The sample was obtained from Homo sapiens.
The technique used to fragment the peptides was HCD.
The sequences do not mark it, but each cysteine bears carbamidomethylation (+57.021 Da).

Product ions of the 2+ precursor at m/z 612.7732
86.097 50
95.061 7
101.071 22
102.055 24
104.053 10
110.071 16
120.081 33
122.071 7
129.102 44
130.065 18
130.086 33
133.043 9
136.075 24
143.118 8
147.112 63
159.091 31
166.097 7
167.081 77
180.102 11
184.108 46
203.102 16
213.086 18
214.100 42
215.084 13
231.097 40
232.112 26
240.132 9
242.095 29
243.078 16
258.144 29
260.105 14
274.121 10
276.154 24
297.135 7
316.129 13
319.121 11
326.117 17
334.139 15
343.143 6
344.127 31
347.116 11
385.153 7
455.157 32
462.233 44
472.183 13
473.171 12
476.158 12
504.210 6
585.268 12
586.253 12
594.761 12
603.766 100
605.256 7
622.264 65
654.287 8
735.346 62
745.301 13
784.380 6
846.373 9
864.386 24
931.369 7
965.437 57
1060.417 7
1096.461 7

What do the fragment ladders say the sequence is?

With a charge of 2+, the precursor at m/z 612.7732 amounts to 1223.532 Da as a neutral molecule.

y series read C-terminus first; origin at water plus a proton (19.018):
y1 147.112: +128.094 = K
y2 276.154: +129.042 = E
y3 462.233: +186.079 = W
y4 622.264: +160.031 = C(+57.02)
y5 735.346: +113.082 = L/I
y6 864.386: +129.040 = E
y7 965.437: +101.051 = T
Taking the last y ion from MH+ leaves 259.10 = a gap that may be C(+57.02) + V, or M + Q (this step gives no order)

Result: <gap 259.10>TELCWEK, incomplete where a mass is shown. Each L may be isoleucine.

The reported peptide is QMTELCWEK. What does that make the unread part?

259.10 = QM (calculated 259.099)
Whole peptide: calculated 1223.531 Da, measured 1223.532.

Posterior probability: 0.99
Assignments:
mz,ion
147.112,y_1
276.154,y_2
462.233,y_3
622.264,y_4
735.346,y_5
864.386,y_6
965.437,y_7
260.105,b_2
129.102,y_1-H2O
130.086,y_1-NH3
258.144,y_2-H2O
846.373,y_6-H2O
242.095,b_2-H2O
243.078,b_2-NH3
343.143,b_3-H2O
344.127,b_3-NH3
472.183,b_4-H2O
473.171,b_4-NH3
585.268,b_5-H2O
586.253,b_5-NH3
745.301,b_6-H2O
931.369,b_7-H2O
1060.417,b_8-H2O
101.071,a_1
232.112,a_2
603.766,p-H2O++
203.102,internal TE-CO
213.086,internal TE-H2O
231.097,internal TE
274.121,internal LC
316.129,internal WE
319.121,internal CW-CO
347.116,internal CW
476.158,internal CWE
504.210,internal TELC
86.097,immonium L/I
102.055,immonium E
104.053,immonium M
133.043,immonium C(cam)
159.091,immonium W